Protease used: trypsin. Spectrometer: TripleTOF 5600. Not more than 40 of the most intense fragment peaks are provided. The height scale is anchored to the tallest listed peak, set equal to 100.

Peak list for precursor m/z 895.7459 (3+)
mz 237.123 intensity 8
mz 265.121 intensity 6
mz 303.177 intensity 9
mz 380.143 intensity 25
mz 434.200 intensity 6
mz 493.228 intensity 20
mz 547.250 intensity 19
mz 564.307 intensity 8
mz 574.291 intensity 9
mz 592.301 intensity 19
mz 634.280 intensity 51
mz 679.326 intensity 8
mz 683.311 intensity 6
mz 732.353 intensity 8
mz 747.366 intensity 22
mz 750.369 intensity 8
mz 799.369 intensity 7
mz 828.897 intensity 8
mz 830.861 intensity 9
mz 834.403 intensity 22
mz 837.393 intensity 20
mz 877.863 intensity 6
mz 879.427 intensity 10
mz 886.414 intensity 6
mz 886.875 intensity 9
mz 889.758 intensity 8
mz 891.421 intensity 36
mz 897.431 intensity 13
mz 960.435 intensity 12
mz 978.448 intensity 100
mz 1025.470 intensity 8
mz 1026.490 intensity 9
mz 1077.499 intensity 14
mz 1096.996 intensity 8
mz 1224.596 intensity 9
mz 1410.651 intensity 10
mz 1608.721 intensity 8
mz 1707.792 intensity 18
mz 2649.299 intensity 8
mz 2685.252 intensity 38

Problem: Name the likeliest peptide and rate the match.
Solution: TYDIVSAFQSYGEFVSGSISDEQR
Reliability: very high, 99%

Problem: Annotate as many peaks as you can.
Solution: a2 = 237.123, b2 = 265.121, y2 = 303.177, b3 = 380.143, b4 = 493.228, y4 = 547.250, a5 = 564.307, b5-H2O = 574.291, b5 = 592.301, y5 = 634.280, b6 = 679.326, b7-H2O = 732.353, y6 = 747.366, b7 = 750.369, y15++ = 830.861, y7 = 834.403, b8-H2O = 879.427, parent-H2O+++ = 889.758, y8 = 891.421, b8 = 897.431, y9-H2O = 960.435, y9 = 978.448, y10 = 1077.499, y20++ = 1096.996, y11 = 1224.596, y13 = 1410.651, b14 = 1608.721, b15 = 1707.792

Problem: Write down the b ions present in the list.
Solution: b2, b3, b4, b5, b6, b7, b8, b14 and b15.

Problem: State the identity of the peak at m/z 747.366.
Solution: Peak at m/z 747.366, assigned y6: the last 6 residues (ISDEQR), charge 1+.

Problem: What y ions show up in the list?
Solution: y2, y4, y5, y6, y7, y8, y9, y10, y11, y13, y15 and y20.